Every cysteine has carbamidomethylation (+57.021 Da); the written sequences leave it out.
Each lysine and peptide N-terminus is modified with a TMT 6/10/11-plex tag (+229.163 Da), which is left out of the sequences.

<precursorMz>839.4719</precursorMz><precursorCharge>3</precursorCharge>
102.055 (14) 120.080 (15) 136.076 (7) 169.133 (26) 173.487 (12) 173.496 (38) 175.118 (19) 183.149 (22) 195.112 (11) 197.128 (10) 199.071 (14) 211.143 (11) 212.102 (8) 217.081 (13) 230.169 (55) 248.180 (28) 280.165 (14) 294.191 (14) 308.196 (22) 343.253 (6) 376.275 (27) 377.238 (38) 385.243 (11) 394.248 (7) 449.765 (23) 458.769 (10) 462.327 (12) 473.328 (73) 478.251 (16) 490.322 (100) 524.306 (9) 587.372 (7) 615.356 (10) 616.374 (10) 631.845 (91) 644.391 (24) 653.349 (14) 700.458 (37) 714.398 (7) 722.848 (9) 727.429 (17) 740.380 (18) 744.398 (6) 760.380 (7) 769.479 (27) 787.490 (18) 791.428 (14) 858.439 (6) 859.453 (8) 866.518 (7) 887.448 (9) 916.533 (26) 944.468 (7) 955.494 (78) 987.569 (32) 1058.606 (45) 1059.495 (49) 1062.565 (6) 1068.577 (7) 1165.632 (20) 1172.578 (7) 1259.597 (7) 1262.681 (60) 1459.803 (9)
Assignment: FIPLSEAAPVPPIPNEQQLAR
Probability: 0.99
Lower-ranked matches: none found
Modified residues: only the fixed ones; Elemental formula: C113[13C]4H187N28[15N]O32; Theoretical neutral mass: 2515.4001 Da; Error: -2.5 ppm; Matched intensity: 63%; Backbone bonds with an ion: 16 of 20; Residues the ladder does not order: P9-V10, Q17-A20
Marked peaks:
102.055 (14)(imm(E)) 120.080 (15)(imm(F)) 136.076 (7)(?) 169.133 (26)(PV-CO internal) 173.487 (12)(?) 173.496 (38)(?) 175.118 (19)(y1+) 183.149 (22)(IP-CO internal) 195.112 (11)(PP internal) 197.128 (10)(PV internal) 199.071 (14)(SE-H2O internal) 211.143 (11)(IP internal) 212.102 (8)(PN internal) 217.081 (13)(SE internal) 230.169 (55)(cleaved tag) 248.180 (28)(?) 280.165 (14)(?) 294.191 (14)(?) 308.196 (22)(PPI internal) 343.253 (6)(?) 376.275 (27)(?) 377.238 (38)(b1+) 385.243 (11)(?) 394.248 (7)(?) 449.765 (23)(?) 458.769 (10)(?) 462.327 (12)(a2+) 473.328 (73)(?) 478.251 (16)(y8++) 490.322 (100)(b2+) 524.306 (9)(?) 587.372 (7)(b3+) 615.356 (10)(y5+) 616.374 (10)(?) 631.845 (91)(y11++) 644.391 (24)(?) 653.349 (14)(?) 700.458 (37)(b4+) 714.398 (7)(?) 722.848 (9)(?) 727.429 (17)(?) 740.380 (18)(?) 744.398 (6)(y6+) 760.380 (7)(?) 769.479 (27)(b5-H2O+) 787.490 (18)(b5+) 791.428 (14)(?) 858.439 (6)(y7+) 859.453 (8)(?) 866.518 (7)(?) 887.448 (9)(?) 916.533 (26)(b6+) 944.468 (7)(?) 955.494 (78)(y8+) 987.569 (32)(b7+) 1058.606 (45)(b8+) 1059.495 (49)(?) 1062.565 (6)(?) 1068.577 (7)(y9+) 1165.632 (20)(y10+) 1172.578 (7)(?) 1259.597 (7)(?) 1262.681 (60)(y11+) 1459.803 (9)(?)

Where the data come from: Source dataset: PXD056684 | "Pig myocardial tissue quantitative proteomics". The specimen is from Sus scrofa domesticus. Experimental condition: strain: Large White; material: myocardial tissue. Proteins were cut into peptides with trypsin. Precursors were fragmented using HCD; instrument: Orbitrap Fusion.